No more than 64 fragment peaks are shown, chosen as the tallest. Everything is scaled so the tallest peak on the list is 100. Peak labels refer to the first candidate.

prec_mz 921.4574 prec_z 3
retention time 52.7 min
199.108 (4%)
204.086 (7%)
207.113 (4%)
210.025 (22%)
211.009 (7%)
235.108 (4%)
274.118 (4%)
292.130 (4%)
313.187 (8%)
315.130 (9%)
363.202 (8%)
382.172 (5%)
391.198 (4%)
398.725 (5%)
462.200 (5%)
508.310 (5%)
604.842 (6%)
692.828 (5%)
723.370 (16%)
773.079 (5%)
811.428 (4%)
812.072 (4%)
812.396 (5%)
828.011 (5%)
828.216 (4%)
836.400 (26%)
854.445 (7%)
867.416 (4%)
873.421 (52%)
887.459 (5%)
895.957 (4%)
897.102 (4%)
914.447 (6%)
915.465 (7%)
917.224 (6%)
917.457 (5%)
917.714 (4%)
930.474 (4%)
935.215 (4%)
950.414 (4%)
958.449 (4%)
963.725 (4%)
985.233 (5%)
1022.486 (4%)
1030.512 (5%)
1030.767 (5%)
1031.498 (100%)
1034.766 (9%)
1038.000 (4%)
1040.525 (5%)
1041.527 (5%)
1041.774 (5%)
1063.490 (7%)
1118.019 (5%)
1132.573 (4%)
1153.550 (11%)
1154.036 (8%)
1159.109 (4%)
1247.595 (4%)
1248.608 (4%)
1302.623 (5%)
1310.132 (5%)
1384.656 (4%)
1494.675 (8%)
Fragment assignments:
  1132.573 y10+
  1247.595 y11+
  1384.656 y12+
  692.828 y12++
  1031.498 b10+
  914.447 parent-H2O+++
  313.187 int. PSK
  1248.608 y11+ iso1
Plausible peptides:
1) AAPSKAC(cam)MLTTATAHDGDVNVISWSR as its M+3 isotope (unlikely)
Precursor neutral mass: 2761.350 Da (M+3 peak)

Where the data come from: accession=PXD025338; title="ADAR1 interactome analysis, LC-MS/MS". The specimen is from Homo sapiens. Sample conditions: strain: HEK-293T; material: cells. The proteins were cleaved with trypsin. Fragmentation by HCD; spectra measured on Q Exactive.